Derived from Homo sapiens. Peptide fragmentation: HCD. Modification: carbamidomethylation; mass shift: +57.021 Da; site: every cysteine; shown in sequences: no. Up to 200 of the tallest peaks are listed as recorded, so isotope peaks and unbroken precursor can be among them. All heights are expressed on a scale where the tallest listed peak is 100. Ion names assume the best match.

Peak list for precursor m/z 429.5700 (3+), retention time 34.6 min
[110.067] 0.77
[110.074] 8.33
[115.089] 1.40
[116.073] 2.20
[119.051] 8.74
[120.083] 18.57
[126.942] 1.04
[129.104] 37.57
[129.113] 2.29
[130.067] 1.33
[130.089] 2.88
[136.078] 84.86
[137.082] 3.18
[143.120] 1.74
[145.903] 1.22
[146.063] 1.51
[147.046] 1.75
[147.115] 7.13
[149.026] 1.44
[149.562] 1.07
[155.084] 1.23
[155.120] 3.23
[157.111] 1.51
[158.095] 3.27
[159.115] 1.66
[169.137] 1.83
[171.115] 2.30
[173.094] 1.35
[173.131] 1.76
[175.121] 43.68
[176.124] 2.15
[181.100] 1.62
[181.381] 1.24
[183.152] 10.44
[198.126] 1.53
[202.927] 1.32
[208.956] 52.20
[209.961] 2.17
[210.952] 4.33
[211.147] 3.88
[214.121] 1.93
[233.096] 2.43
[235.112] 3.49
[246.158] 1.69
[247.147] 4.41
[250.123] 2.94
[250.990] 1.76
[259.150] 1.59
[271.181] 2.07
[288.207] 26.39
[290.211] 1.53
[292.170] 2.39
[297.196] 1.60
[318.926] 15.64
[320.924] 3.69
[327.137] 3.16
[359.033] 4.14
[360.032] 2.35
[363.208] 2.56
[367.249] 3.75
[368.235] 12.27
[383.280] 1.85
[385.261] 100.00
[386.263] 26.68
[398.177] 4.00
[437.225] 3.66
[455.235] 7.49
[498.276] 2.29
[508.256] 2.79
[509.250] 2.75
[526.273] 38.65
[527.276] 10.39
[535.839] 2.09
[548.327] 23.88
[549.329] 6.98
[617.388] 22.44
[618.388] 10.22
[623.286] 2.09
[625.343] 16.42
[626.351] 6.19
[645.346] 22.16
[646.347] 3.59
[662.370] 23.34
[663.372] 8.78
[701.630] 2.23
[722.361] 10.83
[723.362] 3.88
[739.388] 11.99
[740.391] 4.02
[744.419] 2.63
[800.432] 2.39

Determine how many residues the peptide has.
The peptide is 10 residues long.

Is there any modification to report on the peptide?
No.

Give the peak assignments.
175.121 (y1 +R), 288.207 (y2 +L), 385.261 (y3 +P), 548.327 (y4 +Y), 662.370 (y5 +N), 498.276 (y8^2+ +YAV), 292.170 (b2 +KY), 455.235 (b3 +Y), 526.273 (b4 +A), 625.343 (b5 +V), 739.388 (b6 +N), 157.111 (y1-18), 158.095 (y1-17), 271.181 (y2-17), 367.249 (y3-18), 368.235 (y3-17), 645.346 (y5-17), 744.419 (y6-17), 437.225 (b3-18), 509.250 (b4-17), 722.361 (b6-17), 143.120 (int. AV-28), 171.115 (int. AV), 183.152 (int. PL-28), 211.147 (int. PL), 214.121 (int. VN), 235.112 (int. YA), 327.137 (int. YY), 398.177 (int. YYA), 136.078 (imm(Y)), 137.082 (imm(Y) isotope), 176.124 (y1 isotope), 386.263 (y3 isotope), 527.276 (b4 isotope), 549.329 (y4 isotope), 626.351 (b5 isotope), 646.347 (y5-17 isotope), 663.372 (y5 isotope), 723.362 (b6-17 isotope), 740.391 (b6 isotope)

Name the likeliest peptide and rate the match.
KYYAVNYPLR
Estimated confidence: 0.99
Other possibilities: -

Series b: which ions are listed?
b2, b3, b4, b5 and b6.